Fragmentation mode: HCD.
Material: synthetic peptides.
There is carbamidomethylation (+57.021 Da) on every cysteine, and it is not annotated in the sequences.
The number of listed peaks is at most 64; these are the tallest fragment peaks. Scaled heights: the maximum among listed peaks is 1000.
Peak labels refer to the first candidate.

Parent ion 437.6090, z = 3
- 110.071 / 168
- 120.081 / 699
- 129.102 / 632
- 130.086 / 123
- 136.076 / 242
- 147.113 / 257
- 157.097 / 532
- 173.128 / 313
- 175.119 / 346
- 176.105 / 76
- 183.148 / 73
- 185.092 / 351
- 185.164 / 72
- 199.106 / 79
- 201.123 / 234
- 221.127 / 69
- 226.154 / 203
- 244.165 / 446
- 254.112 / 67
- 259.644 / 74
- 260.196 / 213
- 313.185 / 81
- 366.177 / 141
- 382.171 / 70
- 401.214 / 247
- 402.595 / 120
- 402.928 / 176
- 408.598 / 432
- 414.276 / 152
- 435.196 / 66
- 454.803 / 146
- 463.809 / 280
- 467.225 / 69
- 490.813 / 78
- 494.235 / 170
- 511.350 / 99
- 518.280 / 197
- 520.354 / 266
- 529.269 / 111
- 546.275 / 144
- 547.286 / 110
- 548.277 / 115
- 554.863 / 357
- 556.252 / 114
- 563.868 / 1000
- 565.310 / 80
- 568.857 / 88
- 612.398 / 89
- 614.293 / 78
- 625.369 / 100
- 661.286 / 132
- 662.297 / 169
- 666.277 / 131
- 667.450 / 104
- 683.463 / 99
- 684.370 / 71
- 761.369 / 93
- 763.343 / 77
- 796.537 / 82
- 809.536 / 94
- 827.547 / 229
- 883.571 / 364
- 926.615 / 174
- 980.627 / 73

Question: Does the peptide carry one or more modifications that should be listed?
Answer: Negative.

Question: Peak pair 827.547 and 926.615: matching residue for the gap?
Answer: A difference of 99.068 is observed; it matches valine (V), residue mass 99.068.

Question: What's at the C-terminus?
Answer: Residue: lysine (K).

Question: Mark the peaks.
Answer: 147.113 (y1 +K) | 244.165 (y2 +P) | 827.547 (y7) | 414.276 (y7(2+)) | 926.615 (y8 +V) | 463.809 (y8(2+)) | 520.354 (y9(2+) +L) | 563.868 (y10(2+) +S) | 612.398 (y11(2+) +P) | 408.598 (y11(3+)) | 185.092 (b2 +SP) | 129.102 (y1-H2O) | 130.086 (y1-NH3) | 226.154 (y2-H2O) | 809.536 (y7-H2O) | 454.803 (y8-H2O(2+)) | 511.350 (y9-H2O(2+)) | 554.863 (y10-H2O(2+)) | 254.112 (b3-H2O) | 157.097 (a2)

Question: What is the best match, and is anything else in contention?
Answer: SPSLVSLRVKPK (confidence 99%)